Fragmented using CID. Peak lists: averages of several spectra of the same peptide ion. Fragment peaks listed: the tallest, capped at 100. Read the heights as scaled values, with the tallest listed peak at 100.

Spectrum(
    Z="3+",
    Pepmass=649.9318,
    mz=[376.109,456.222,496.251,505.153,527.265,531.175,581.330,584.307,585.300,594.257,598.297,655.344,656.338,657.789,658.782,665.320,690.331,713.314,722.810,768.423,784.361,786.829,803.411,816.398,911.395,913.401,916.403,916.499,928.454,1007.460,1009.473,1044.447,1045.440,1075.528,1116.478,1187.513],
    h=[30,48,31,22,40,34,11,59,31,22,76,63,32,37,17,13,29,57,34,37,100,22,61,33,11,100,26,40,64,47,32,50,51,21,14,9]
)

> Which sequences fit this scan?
{"MEDEEGAAAMEADAAHSGR": "99%"}

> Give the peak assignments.
376.109  b3
456.222  y4
505.153  b4
527.265  y5
598.297  y6
657.789  y14²⁺
713.314  y7
784.361  y8
786.829  y16²⁺
913.401  y9
1044.447  y10
1045.440  y10 isotope

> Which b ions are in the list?
b3 and b4.

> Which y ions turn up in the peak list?
y4, y5, y6, y7, y8, y9, y10, y14 and y16.

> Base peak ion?
The identity of the m/z 913.401 peak is y9: the last 9 residues (EADAAHSGR), charge 1+.